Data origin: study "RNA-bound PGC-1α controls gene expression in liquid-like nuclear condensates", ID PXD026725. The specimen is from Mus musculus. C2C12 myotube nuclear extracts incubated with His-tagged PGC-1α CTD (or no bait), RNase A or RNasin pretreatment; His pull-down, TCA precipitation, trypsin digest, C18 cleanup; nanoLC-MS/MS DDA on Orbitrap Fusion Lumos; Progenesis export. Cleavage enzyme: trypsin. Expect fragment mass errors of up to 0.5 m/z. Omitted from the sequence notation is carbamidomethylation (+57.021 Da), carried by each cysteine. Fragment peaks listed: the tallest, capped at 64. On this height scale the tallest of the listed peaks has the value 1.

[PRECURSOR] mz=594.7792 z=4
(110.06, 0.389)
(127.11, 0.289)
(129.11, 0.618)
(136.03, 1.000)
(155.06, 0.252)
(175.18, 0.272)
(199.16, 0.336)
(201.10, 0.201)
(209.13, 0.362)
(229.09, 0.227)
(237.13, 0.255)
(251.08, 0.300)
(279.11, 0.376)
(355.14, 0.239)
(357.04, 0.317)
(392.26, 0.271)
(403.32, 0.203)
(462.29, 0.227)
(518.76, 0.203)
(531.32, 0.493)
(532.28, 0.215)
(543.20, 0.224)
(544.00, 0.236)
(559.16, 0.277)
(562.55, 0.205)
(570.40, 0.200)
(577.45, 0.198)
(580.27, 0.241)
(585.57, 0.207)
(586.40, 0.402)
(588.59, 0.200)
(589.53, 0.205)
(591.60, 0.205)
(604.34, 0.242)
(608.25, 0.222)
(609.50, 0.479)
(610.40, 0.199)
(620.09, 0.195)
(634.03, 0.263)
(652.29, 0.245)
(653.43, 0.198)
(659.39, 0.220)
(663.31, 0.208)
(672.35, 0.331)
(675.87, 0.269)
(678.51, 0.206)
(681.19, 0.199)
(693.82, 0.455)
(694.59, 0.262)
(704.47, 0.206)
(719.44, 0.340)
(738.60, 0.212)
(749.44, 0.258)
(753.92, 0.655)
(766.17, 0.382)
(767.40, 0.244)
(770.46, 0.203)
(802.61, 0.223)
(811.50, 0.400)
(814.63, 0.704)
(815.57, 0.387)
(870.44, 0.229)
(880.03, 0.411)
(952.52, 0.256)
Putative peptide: YDLILDEQGEDSKSSHSHTSK
Confidence in the match: 99%
Chemical formula: C99H154N28O40
Calculated monoisotopic mass: 2375.0877 Da
Error: -0.0 ppm
Share of listed intensity explained: 26%
Bond coverage: 6 of 20
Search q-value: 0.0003
Protein match: Peptidyl-prolyl cis-trans isomerase-like 4 (Ppil4, Q9CXG3)
Location: 363-383
Species: Mus musculus
Stretches of unproven order: Y1-D2, D6-Q8, G9-K13, S14-H16, S17-K21
What each peak is:
| m/z | ion |
|---|---|
| 110.06 | imm. H |
| 129.11 | y1-H2O |
| 136.03 | imm. Y |
| 251.08 | a2 |
| 279.11 | b2 |
| 392.26 | b3 |
| 559.16 | y5 |
| 693.82 | y13(2+) |
| 753.92 | b13(2+) |
| 870.44 | y8 |
| 880.03 | y16(2+) |